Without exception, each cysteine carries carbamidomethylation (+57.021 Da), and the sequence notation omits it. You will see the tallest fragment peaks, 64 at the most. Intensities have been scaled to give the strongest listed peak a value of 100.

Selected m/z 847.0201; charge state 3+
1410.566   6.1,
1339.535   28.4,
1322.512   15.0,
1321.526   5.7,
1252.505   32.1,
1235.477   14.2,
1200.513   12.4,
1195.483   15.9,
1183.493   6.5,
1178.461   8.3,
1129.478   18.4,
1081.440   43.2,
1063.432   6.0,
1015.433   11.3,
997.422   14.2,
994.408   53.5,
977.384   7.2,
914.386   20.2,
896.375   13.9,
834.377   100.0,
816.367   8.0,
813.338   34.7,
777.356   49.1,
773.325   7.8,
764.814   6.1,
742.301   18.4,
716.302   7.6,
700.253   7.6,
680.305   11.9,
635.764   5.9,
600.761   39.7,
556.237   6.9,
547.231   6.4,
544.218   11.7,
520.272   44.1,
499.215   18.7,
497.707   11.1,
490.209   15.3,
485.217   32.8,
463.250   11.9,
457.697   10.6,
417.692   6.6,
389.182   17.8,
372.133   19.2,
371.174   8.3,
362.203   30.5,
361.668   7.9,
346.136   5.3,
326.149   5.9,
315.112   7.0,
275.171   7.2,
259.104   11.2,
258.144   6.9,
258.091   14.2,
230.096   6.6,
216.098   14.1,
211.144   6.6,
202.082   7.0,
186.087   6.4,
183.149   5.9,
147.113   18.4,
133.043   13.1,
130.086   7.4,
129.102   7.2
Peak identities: 147.113 is y1, 275.171 is y2, 362.203 is y3, 463.250 is y4, 520.272 is y5, 680.305 is y6, 777.356 is y7, 389.182 is y7++, 834.377 is y8, 417.692 is y8++, 994.408 is y9, 497.707 is y9++, 1081.440 is y10, 1195.483 is y11, 1252.505 is y12, 1339.535 is y13, 1410.566 is y14, 211.144 is b2, 371.174 is b3, 485.217 is b4, 742.301 is b6, 813.338 is b7, 914.386 is b8, 1015.433 is b9, 1129.478 is b10, 1200.513 is b11, 129.102 is y1-H2O, 130.086 is y1-NH3, 258.144 is y2-NH3, 816.367 is y8-H2O, 977.384 is y9-NH3, 1063.432 is y10-H2O, 1178.461 is y11-NH3, 1235.477 is y12-NH3, 1321.526 is y13-H2O, 1322.512 is y13-NH3, 896.375 is b8-H2O, 997.422 is b9-H2O, 1183.493 is b11-NH3, 183.149 is a2, 186.087 is internal-NA, 202.082 is internal-NS, 216.098 is internal-TN, 230.096 is internal-PC-CO, 258.091 is internal-PC, 259.104 is internal-SGN, 315.112 is internal-CGP, 346.136 is internal-SGNS, 372.133 is internal-PCN, 700.253 is internal-PCNPCA, 133.043 is Imm-C(cam)
Best match: LPCNPCATTNASGNSCGPCGTSQK
Conf.: 98%
Formula: C97H159N33O39S4
Mass error: +1.1 ppm
Intensity explained: 86%
Bond coverage: 21 of 23
Protein match: Keratin, type I cuticular Ha4 (KRT34, O76011)
Measured neutral mass: 2538.038 Da
Order taken from the database: L1-P2, P5-C6

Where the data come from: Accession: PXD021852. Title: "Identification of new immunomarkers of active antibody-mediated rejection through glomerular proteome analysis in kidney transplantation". Sample from Homo sapiens. Experimental condition: material: laser-microdissected glomeruli from FFPE kidney allograft biopsy. Digestion: trypsin. Instrument: Orbitrap Fusion Lumos.